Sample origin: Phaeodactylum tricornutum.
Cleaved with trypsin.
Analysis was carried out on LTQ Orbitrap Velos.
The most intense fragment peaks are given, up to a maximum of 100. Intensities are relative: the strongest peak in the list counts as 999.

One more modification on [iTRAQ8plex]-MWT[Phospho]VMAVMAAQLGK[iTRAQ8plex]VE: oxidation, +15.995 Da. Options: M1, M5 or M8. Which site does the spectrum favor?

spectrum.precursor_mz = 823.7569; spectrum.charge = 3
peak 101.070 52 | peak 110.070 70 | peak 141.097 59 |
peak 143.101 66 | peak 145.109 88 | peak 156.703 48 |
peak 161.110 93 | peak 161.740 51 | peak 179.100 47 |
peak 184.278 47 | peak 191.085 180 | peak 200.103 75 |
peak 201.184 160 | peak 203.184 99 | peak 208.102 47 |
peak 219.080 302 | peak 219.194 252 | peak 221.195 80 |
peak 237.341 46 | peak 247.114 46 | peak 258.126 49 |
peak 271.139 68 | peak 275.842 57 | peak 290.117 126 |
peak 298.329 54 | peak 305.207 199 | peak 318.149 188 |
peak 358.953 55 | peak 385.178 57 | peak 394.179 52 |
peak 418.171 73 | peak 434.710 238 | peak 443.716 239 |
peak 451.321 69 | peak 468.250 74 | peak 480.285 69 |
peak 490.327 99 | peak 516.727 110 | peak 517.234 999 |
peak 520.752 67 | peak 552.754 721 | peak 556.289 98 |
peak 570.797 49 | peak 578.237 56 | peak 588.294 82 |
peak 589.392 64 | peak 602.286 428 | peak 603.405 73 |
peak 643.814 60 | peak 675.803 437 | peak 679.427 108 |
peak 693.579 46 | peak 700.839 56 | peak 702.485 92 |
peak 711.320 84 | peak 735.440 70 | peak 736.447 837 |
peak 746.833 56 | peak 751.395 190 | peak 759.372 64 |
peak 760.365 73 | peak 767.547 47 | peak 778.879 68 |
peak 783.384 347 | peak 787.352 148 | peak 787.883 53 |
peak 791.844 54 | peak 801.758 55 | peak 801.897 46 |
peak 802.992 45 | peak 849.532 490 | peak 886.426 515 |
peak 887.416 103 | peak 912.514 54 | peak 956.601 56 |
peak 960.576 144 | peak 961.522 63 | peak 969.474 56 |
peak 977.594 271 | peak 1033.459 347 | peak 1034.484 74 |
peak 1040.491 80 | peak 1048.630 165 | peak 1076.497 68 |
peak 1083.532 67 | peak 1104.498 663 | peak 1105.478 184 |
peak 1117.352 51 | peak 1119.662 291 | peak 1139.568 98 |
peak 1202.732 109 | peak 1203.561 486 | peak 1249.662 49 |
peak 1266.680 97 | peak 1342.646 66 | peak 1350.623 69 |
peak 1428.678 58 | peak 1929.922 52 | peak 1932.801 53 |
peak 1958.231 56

For b(5) at 1033.459, b(6) at 1104.498 and b(7) at 1203.561, M8 gives a match and placement on M5 gives none. Localization to M8 is in line with b(5) at 1033.459, b(6) at 1104.498 and b(7) at 1203.561; localization to M1 is not. Site: M8. Peptide: [iTRAQ8plex]-MWT[Phospho]VMAVM[Oxidation]AAQLGK[iTRAQ8plex]VE.

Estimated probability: 0.99
Peak annotations:
y(4): 736.447
b(6): 1104.498
y(5): 849.532
b(7): 1203.561
b(5): 1033.459
y(8): 1119.662
y(6): 977.594
internal AVM[Oxidation]: 318.149
y(7): 1048.630
y(6)-NH3: 960.576
internal M[Oxidation]AA: 290.117
y(3): 679.427
y(9): 1266.680
internal LGK[iTRAQ8plex]V: 702.485
b(8): 1350.623
internal AAQ: 271.139
a(6): 1076.497
b(10)-CH4SO: 1428.678
immonium Q: 101.070
y(9)-NH3: 1249.662